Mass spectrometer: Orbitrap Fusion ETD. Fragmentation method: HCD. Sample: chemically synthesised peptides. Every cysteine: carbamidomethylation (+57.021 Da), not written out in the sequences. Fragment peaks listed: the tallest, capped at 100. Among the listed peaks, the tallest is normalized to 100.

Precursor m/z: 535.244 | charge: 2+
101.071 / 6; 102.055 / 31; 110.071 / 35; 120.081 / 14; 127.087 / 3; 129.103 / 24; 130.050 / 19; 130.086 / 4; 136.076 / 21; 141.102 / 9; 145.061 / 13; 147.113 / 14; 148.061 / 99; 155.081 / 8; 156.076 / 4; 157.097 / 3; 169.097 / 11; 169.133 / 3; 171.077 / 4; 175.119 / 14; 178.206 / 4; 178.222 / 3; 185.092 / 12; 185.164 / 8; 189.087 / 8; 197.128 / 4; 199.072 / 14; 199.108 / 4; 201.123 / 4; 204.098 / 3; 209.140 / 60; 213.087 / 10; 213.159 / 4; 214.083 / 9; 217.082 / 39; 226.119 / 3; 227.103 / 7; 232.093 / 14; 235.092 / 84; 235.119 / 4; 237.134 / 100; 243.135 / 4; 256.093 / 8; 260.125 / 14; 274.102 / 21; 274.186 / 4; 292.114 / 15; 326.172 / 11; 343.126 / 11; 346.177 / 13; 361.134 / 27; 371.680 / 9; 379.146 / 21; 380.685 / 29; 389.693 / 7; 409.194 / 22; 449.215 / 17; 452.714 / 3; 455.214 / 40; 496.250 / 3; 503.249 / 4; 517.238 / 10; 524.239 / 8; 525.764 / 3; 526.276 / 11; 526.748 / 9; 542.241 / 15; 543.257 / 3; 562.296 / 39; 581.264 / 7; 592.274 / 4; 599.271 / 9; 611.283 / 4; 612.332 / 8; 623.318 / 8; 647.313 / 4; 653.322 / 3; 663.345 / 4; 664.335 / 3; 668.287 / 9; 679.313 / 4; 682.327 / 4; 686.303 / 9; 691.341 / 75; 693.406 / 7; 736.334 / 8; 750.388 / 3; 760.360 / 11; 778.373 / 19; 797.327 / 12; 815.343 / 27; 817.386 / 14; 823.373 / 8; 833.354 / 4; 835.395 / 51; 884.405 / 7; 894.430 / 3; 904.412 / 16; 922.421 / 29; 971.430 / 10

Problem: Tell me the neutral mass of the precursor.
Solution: 1068.473 Da, i.e. (m/z − 1.00728) × 2.

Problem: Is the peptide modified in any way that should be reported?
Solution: No, none to report.

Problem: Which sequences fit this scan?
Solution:
#1 HVPDLESGSE | very strong, 99%

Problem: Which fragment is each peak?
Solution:
237.134  b2+
148.061  y1+
235.092  y2+
691.341  b6+
209.140  a2+
835.395  b8+
455.214  internal-PDLE
562.296  b5+
217.082  y2-H2O+
110.071  immonium H
102.055  immonium E
380.685  b7-H2O++
922.421  b9+
361.134  y4-H2O+
815.343  y8-H2O+
409.194  b8-H2O++
379.146  y4+
274.102  y3-H2O+
130.050  y1-H2O+
778.373  b7+
449.215  b4+
904.412  b9-H2O+
542.241  internal-PDLES
292.114  y3+
817.386  b8-H2O+
232.093  internal-SGS
346.177  b6++
145.061  internal-SG
185.092  internal-PD-CO
760.360  b7-H2O+
326.172  internal-PDL
213.087  internal-PD
599.271  internal-PDLESG
214.083  internal-SGS-H2O
389.693  b7++
197.128  internal-VP
833.354  y8+
663.345  a6+
243.135  internal-LE
452.714  b9-H2O++
169.133  internal-VP-CO
750.388  a7+
894.430  a9+

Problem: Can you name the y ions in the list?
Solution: y1, y2, y3, y4 and y8.

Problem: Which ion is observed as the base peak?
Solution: That peak, m/z 237.134, is b2+: the first 2 residues (HV), charge 1+.